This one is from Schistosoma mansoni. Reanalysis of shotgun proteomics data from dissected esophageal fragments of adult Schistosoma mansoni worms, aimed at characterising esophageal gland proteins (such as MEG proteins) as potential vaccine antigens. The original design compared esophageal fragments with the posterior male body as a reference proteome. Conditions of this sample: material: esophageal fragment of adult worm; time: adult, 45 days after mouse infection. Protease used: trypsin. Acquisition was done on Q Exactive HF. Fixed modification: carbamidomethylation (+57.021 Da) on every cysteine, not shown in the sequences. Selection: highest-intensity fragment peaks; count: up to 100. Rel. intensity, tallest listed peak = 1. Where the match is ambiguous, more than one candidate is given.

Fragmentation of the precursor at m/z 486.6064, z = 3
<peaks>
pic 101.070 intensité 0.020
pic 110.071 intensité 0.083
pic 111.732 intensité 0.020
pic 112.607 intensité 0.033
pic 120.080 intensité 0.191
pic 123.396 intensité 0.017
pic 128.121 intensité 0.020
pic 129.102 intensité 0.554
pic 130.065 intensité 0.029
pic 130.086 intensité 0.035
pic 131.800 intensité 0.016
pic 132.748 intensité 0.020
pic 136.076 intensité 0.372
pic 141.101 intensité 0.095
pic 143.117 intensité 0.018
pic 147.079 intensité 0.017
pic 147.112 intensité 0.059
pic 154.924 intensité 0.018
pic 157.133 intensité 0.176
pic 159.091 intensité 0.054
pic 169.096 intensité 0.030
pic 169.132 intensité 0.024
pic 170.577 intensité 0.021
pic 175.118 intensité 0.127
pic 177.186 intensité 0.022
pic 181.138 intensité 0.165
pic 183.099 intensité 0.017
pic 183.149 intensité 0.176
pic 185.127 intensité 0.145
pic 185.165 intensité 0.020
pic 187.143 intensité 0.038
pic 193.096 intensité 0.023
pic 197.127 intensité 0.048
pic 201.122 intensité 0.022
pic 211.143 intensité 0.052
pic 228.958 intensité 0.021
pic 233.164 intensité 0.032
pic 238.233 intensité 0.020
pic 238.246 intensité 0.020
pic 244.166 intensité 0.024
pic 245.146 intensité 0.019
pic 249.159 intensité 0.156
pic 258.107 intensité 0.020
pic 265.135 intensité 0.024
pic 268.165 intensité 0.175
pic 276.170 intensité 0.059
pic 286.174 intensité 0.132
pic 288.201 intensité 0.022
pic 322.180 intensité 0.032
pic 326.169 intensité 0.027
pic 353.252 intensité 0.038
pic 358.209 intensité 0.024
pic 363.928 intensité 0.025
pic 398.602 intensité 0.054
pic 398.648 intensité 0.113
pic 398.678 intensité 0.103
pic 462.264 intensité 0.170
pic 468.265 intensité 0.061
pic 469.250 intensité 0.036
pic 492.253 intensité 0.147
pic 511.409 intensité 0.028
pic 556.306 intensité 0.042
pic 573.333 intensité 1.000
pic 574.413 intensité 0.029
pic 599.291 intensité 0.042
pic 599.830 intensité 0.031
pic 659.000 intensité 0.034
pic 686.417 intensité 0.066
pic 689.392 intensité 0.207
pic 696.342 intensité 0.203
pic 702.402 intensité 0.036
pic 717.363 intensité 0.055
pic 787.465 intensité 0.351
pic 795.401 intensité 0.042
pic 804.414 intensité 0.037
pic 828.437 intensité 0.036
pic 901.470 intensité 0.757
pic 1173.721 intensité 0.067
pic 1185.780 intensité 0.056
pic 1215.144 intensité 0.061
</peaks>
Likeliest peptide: APIFKPDGGLSSIR
Confidence: 0.99
Close rivals: none found
Modified residues: none; Matched intensity: 22%; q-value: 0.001; Protein match: Putative cortactin (A0A3Q0KVC0); Position in protein: 214-227; Precursor neutral mass: 1456.797 Da; Residues the ladder does not order: A1-P2, I3-K5, G8-L10
Fragment annotation: 901.470 (y_9); 689.392 (y_7); 120.080 (F immonium); 462.264 (y_4); 175.118 (y_1); 141.101 (a_2); 804.414 (y_8); 169.096 (b_2); 358.209 (y_3-NH3); 288.201 (y_2)